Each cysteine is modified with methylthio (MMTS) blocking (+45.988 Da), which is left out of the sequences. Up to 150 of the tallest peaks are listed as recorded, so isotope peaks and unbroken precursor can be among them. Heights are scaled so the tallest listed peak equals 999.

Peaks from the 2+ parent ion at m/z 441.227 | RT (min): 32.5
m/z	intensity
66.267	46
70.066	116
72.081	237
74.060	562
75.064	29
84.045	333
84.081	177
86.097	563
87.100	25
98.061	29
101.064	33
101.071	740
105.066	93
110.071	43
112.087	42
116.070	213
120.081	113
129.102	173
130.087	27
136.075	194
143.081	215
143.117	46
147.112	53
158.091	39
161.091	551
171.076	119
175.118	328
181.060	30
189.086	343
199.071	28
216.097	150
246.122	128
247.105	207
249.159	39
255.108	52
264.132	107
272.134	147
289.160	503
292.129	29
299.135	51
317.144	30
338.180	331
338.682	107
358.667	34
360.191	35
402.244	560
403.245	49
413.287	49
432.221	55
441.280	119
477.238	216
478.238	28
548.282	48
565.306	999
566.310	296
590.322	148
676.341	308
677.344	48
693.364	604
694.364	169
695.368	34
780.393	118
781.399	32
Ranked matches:
1) TSQYINR (confidence 99%)
Mods: none | Elemental formula: C37H60N12O13 | Explained intensity: 72% | Backbone bonds with an ion: 6 of 6
Assigned peaks: a1 = 74.060; a1 13C = 75.064; immonium Q-NH3 = 84.045; immonium L/I = 86.097; immonium L/I 13C = 87.100; immonium Q = 101.071; immonium R-NH3 = 112.087; immonium Y = 136.075; y1-NH3 = 158.091; a2 = 161.091; b2-H2O = 171.076; y1 = 175.118; b2 = 189.086; int. SQ = 216.097; int. QY-CO = 264.132; y2-NH3 = 272.134; y2 = 289.160; int. QY = 292.129; b3-H2O = 299.135; b3 = 317.144; y3 = 402.244; y3 13C = 403.245; prec-H2O(2+) = 432.221; y4-NH3 = 548.282; y4 = 565.306; y4 13C = 566.310; y5-NH3 = 676.341; y5-NH3 13C = 677.344; y5 = 693.364; y5 13C = 694.364; y5 13C2 = 695.368; y6 = 780.393; y6 13C = 781.399

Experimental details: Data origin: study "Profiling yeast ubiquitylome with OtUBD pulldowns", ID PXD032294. Sample: Saccharomyces cerevisiae. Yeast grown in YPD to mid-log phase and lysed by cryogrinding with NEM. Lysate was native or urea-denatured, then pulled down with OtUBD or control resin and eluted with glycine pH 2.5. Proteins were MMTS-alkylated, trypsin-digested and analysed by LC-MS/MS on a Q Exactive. The sample: material: whole cell lysate, affinity pulldown eluate; medium: YPD; time: mid-exponential phase. Digestion enzyme: trypsin. Instrument | Q Exactive.